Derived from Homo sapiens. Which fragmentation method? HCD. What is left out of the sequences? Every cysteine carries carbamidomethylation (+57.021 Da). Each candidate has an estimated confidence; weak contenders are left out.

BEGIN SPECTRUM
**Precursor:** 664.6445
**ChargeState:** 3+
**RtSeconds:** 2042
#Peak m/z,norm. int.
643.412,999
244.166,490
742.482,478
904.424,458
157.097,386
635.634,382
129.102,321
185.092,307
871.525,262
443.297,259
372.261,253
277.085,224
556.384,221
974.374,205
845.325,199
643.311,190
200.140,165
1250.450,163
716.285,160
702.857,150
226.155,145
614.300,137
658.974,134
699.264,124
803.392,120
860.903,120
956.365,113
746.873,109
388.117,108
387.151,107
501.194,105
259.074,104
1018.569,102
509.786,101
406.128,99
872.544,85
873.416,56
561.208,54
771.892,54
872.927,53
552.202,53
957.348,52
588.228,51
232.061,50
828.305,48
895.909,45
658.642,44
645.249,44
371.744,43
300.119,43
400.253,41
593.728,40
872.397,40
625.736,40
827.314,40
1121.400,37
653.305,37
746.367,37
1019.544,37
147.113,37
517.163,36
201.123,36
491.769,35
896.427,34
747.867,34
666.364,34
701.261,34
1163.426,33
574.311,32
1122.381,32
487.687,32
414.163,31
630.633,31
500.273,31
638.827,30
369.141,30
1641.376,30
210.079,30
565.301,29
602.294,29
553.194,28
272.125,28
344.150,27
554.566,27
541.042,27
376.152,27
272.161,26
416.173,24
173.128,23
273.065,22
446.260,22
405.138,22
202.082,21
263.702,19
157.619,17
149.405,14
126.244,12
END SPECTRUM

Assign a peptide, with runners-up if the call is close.
SPSDNSGAEEM[Oxidation]EVSLAKPK
Match confidence: almost certain
Lower-ranked matches: none

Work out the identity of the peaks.
y1-H2O at 129.102; y1 at 147.113; a2 at 157.097; SL-CO internal at 173.128; b2 at 185.092; AK internal at 200.140; SL internal at 201.123; NS internal at 202.082; y2-H2O at 226.155; y2 at 244.166; EM[Oxidation]-H2O internal at 259.074; b3 at 272.125; SLA internal at 272.161; EM[Oxidation] internal at 277.085; PSD internal at 300.119; b4-H2O at 369.141; y7²⁺ at 371.744; y3 at 372.261; M[Oxidation]EV internal at 376.152; b4 at 387.151; EEM[Oxidation]-H2O internal at 388.117; SLAK internal at 400.253; EEM[Oxidation] internal at 406.128; PSDN internal at 414.163; y4 at 443.297; b5 at 501.194; y9²⁺ at 509.786; y5 at 556.384; y10-H2O²⁺ at 565.301; y10²⁺ at 574.311; b6 at 588.228; y18³⁺ at 635.634; y11²⁺ at 638.827; precursor-CH4SO³⁺ at 643.311; y6 at 643.412; b7 at 645.249; precursor-H2O³⁺ at 658.642; precursor-NH3³⁺ at 658.974; b8-NH3 at 699.264; y13²⁺ at 702.857; b8 at 716.285; y7 at 742.482; y14²⁺ at 746.367; y15²⁺ at 803.392; b9-H2O at 827.314; b9-NH3 at 828.305; b9 at 845.325; y16²⁺ at 860.903; y8 at 871.525; y17-NH3²⁺ at 895.909; y17²⁺ at 904.424; b10-H2O at 956.365; b10-NH3 at 957.348; b10 at 974.374; y9 at 1018.569; b11 at 1121.400; b12 at 1250.450